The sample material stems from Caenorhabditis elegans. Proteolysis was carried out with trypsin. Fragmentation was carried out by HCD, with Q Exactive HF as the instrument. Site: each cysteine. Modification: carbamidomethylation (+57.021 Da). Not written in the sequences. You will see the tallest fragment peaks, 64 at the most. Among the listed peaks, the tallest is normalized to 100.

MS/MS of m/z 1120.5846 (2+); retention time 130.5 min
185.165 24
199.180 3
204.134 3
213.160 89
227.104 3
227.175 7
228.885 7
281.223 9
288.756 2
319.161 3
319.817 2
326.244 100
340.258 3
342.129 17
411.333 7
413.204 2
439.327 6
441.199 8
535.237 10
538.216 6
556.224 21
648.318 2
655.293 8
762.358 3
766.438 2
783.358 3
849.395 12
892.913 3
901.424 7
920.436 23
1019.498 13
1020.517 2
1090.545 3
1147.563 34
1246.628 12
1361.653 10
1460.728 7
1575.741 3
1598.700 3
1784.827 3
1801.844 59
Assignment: VILLPEDVDVGAVASNLSEDGK
Reliability: near certain, 99%
Alternative assignments: none close
Chemical formula: C97H162N24O36 | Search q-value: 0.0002 | Stretches of unproven order: V1-I2, P5-E6, S18-E19, G21-K22
Peak identities: [(185.165, "a(2)"), (199.180, "internal-IL-CO"), (204.134, "y(2)"), (213.160, "b(2)"), (227.104, "internal-PE"), (227.175, "internal-IL"), (319.161, "y(3)"), (326.244, "b(3)"), (340.258, "internal-ILL"), (342.129, "internal-PED"), (411.333, "a(4)"), (439.327, "b(4)"), (441.199, "internal-PEDV"), (535.237, "y(5)"), (556.224, "internal-PEDVD"), (648.318, "y(6)"), (655.293, "internal-PEDVDV"), (762.358, "y(7)"), (849.395, "y(8)"), (892.913, "y(18)-NH3 2+"), (901.424, "y(18) 2+"), (920.436, "y(9)"), (1019.498, "y(10)"), (1090.545, "y(11)"), (1147.563, "y(12)"), (1246.628, "y(13)"), (1361.653, "y(14)"), (1460.728, "y(15)"), (1575.741, "y(16)"), (1784.827, "y(18)-NH3"), (1801.844, "y(18)")]